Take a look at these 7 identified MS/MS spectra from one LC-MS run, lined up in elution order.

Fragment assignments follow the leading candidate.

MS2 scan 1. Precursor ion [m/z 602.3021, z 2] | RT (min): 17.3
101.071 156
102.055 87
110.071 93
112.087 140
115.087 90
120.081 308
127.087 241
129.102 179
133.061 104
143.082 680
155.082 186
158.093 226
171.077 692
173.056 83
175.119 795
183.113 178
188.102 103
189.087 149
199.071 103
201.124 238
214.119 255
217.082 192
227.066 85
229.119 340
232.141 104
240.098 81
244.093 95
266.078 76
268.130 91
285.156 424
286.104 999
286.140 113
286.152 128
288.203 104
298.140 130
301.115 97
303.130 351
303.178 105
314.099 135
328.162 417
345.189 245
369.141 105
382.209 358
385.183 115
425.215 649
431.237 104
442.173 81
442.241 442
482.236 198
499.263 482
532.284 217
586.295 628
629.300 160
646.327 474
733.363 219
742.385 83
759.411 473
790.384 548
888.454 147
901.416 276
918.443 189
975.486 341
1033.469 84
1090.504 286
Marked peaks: [(175.119, "y1 +R"), (303.178, "y2 +Q"), (431.237, "y3 +Q"), (532.284, "y4 +T"), (646.327, "y5 +N"), (759.411, "y6 +L"), (888.454, "y7 +E"), (975.486, "y8 +S"), (1090.504, "y9 +D"), (229.119, "b2 +LD"), (158.093, "y1-17"), (286.152, "y2-17"), (629.300, "y5-17"), (742.385, "y6-17"), (298.140, "b3-18"), (201.124, "a2"), (101.071, "Imm-Q"), (102.055, "Imm-E"), (112.087, "Imm-R-17")]
Call: LDSELNTQQR
Reliability: 0.99
Formula: C48H82N16O20; Precursor error: +0.4 ppm; Explained intensity: 29%

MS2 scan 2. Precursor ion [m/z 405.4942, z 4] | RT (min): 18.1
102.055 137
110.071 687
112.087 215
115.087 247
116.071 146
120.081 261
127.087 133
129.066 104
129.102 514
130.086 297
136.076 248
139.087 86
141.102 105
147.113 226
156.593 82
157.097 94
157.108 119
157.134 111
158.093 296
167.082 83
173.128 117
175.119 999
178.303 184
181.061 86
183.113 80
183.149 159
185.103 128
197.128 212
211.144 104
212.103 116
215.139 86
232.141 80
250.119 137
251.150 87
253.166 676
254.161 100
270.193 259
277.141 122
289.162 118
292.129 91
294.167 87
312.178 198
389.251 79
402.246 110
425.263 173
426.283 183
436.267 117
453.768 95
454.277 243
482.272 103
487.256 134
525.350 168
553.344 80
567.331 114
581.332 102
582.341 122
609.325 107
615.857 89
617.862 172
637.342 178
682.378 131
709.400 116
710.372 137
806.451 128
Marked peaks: [(147.113, "y1 +K"), (270.193, "b2 +IR"), (454.277, "b4 +PS"), (553.344, "b5 +V"), (129.102, "y1-18"), (130.086, "y1-17"), (617.862, "y11-18^2"), (253.166, "b2-17"), (127.087, "b2-17^2"), (175.119, "b3-18^2"), (436.267, "b4-18"), (426.283, "a4"), (525.350, "a5"), (110.071, "Imm-H"), (112.087, "Imm-R-17"), (120.081, "Imm-F")]
Call: IRPSVTHRPFAPIK
Reliability: 0.90
Formula: C75H123N23O17; Precursor error: +0.6 ppm; Explained intensity: 46%

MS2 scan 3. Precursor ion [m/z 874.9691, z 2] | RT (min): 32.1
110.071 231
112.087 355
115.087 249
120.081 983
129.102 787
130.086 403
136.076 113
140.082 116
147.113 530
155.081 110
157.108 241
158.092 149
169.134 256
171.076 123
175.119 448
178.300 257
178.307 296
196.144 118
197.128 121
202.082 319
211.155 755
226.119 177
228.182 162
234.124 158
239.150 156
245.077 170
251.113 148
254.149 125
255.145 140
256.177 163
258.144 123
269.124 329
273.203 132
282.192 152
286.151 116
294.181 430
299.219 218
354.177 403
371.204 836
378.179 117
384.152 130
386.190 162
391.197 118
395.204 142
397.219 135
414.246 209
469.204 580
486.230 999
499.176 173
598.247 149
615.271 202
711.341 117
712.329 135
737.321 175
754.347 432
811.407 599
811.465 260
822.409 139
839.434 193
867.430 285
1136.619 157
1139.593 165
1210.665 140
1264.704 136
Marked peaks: [(147.113, "y1 +K"), (294.181, "y2 +F"), (256.177, "b2 +RV"), (371.204, "b3 +D"), (486.230, "b4 +D"), (615.271, "b5 +E"), (129.102, "y1-18"), (130.086, "y1-17"), (391.197, "y3-17"), (239.150, "b2-17"), (354.177, "b3-17"), (469.204, "b4-17"), (598.247, "b5-17"), (754.347, "b6-17"), (867.430, "b7-17"), (228.182, "a2"), (258.144, "int(TGV)"), (112.087, "Imm-R-17"), (120.081, "Imm-F")]
Call: RVDDERIITGVSNFK
Reliability: 0.90
Formula: C75H125N23O25; Precursor error: +1.1 ppm; Explained intensity: 47%

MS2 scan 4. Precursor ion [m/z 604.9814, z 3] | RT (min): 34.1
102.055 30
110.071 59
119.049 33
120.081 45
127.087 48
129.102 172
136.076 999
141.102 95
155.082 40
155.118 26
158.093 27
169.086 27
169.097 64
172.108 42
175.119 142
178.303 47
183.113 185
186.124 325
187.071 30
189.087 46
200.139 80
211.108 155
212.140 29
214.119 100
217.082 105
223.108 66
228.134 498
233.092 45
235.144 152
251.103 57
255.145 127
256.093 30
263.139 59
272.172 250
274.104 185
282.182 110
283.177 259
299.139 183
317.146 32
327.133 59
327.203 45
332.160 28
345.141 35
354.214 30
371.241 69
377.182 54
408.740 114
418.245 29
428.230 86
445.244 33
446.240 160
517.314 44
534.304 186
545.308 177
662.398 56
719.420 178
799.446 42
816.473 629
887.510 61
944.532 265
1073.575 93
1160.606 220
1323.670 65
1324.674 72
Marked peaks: [(175.119, "y1 +R"), (272.172, "y2 +P"), (371.241, "y3 +V"), (186.124, "y3^2"), (534.304, "y4 +Y"), (662.398, "y5 +K"), (719.420, "y6 +G"), (816.473, "y7 +P"), (408.740, "y7^2"), (887.510, "y8 +A"), (944.532, "y9 +G"), (1073.575, "y10 +E"), (1160.606, "y11 +S"), (1323.670, "y12 +Y"), (228.134, "b2 +IN"), (327.203, "b3 +V"), (158.093, "y1-17"), (255.145, "y2-17"), (354.214, "y3-17"), (799.446, "y7-17"), (211.108, "b2-17"), (200.139, "a2"), (127.087, "int(PG-28)"), (141.102, "int(AP-28)"), (155.082, "int(PG)"), (169.097, "int(AP)"), (187.071, "int(EG)"), (189.087, "int(SE-28)"), (214.119, "int(NV)"), (217.082, "int(SE)"), (223.108, "int(YS-28)"), (233.092, "int(YS-18)"), (235.144, "int(VY-28)"), (251.103, "int(YS)"), (256.093, "int(SEG-18)"), (263.139, "int(VY)"), (274.104, "int(SEG)"), (283.177, "int(PGK)"), (299.139, "int(YY-28)"), (327.133, "int(YY)"), (345.141, "int(SEGA)"), (377.182, "int(NVY)"), (446.240, "int(PGKY)"), (545.308, "int(PGKYV)"), (102.055, "Imm-E"), (136.076, "Imm-Y"), (1324.674, "y12 M+1")]
Call: INVYYSEGAPGKYVPR
Reliability: 0.99
Formula: C84H125N21O24; Precursor error: +1.0 ppm; Explained intensity: 87%

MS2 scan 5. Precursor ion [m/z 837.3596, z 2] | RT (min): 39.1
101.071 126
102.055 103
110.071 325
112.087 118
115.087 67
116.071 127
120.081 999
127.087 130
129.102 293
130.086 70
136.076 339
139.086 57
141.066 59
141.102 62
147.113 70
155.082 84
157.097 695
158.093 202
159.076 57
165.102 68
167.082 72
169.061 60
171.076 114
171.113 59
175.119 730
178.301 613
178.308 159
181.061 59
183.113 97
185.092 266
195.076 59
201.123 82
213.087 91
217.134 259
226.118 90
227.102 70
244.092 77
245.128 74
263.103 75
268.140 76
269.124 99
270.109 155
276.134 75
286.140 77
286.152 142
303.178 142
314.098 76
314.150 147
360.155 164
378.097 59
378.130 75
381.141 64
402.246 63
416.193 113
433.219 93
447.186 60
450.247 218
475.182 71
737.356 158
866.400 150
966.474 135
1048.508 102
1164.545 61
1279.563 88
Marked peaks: [(175.119, "y1 +R"), (303.178, "y2 +Q"), (450.247, "y3 +F"), (737.356, "y6 +GTE"), (866.400, "y7 +E"), (185.092, "b2 +SP"), (447.186, "b4 +FD"), (158.093, "y1-17"), (286.152, "y2-17"), (433.219, "y3-17"), (1048.508, "y9-64"), (167.082, "b2-18"), (314.150, "b3-18"), (157.097, "a2"), (141.066, "int(GT-18)"), (159.076, "int(GT)"), (217.134, "int(PF-28)"), (245.128, "int(PF)"), (263.103, "int(FD)"), (276.134, "int(FQ)"), (286.140, "int(VEG)"), (360.155, "int(PFD)"), (378.097, "int(DDM(+15.99))"), (378.130, "int(FDD)"), (475.182, "int(PFDD)"), (101.071, "Imm-Q"), (102.055, "Imm-E"), (112.087, "Imm-R-17"), (120.081, "Imm-F")]
Call: SPFDDM(+15.99)VEGTEFQR
Reliability: 0.99
Formula: C71H104N18O27S; Precursor error: +0.4 ppm; Explained intensity: 57%

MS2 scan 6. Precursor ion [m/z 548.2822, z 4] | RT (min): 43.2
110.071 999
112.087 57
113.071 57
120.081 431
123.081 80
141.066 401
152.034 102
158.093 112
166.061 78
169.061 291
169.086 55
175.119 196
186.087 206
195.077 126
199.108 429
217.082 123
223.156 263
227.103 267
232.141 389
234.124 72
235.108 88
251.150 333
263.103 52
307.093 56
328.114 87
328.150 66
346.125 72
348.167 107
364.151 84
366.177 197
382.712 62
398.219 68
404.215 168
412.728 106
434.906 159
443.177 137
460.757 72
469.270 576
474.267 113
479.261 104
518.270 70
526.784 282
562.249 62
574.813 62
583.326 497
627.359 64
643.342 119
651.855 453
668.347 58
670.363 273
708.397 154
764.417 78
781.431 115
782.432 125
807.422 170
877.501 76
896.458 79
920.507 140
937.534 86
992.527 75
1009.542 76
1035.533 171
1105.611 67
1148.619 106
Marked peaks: [(175.119, "y1 +R"), (232.141, "y2 +G"), (474.267, "y4 +LE"), (412.728, "y7^2 +HGR"), (937.534, "y8 +I"), (469.270, "y8^2"), (526.784, "y9^2 +D"), (583.326, "y10^2 +L"), (651.855, "y11^2 +H"), (434.906, "y11^3"), (708.397, "y12^2 +L"), (186.087, "b2 +AN"), (670.363, "y6-17"), (807.422, "y7-17"), (404.215, "y7-17^2"), (920.507, "y8-17"), (460.757, "y8-17^2"), (1035.533, "y9-17"), (518.270, "y9-17^2"), (1148.619, "y10-17"), (574.813, "y10-17^2"), (643.342, "y11-17^2"), (169.061, "b2-17"), (158.093, "a2"), (199.108, "int(PE-28)"), (217.082, "int(TD)"), (223.156, "int(LH-28)"), (227.103, "int(PE)"), (235.108, "int(DF-28)"), (251.150, "int(LH)"), (263.103, "int(DF)"), (328.114, "int(ETD-18)"), (328.150, "int(PET)"), (346.125, "int(ETD)"), (364.151, "int(TDF)"), (366.177, "int(HLD)"), (398.219, "int(FLH)"), (443.177, "int(PETD)"), (479.261, "int(LHLD)"), (110.071, "Imm-H"), (112.087, "Imm-R-17"), (120.081, "Imm-F")]
Call: ANPETDFLHLDIHGRLEGR
Reliability: 0.99
Formula: C95H148N30O30; Precursor error: +0.9 ppm; Explained intensity: 81%

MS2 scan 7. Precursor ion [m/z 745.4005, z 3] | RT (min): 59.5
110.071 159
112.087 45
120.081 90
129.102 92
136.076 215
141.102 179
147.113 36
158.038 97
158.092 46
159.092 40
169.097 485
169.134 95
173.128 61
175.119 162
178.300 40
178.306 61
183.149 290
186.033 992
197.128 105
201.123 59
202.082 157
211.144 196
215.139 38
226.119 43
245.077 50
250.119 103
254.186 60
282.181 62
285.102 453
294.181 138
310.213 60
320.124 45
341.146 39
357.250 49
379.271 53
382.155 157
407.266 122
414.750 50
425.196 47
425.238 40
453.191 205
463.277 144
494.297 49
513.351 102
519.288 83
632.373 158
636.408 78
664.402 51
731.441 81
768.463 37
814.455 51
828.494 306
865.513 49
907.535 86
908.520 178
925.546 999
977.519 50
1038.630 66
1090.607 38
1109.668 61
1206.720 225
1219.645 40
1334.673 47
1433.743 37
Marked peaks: [(147.113, "y1 +K"), (357.250, "y3 +PI"), (513.351, "y4 +R"), (814.455, "y6 +WD"), (977.519, "y7 +Y"), (1090.607, "y8 +L"), (1219.645, "y9 +E"), (1334.673, "y10 +D"), (1433.743, "y11 +V"), (201.123, "b2 +LS"), (129.102, "y1-18"), (173.128, "a2"), (112.087, "Imm-R-17"), (136.076, "Imm-Y"), (159.092, "Imm-W")]
Call: LSNYLPLVDELYWDRPIK
Reliability: 0.90
Formula: C106H160N24O29; Precursor error: +0.6 ppm; Explained intensity: 11%

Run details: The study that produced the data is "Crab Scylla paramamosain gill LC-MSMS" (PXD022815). The sample derives from Scylla paramamosain. Proteolytic enzyme: trypsin. Instrument = Orbitrap Fusion Lumos; fragmentation = HCD.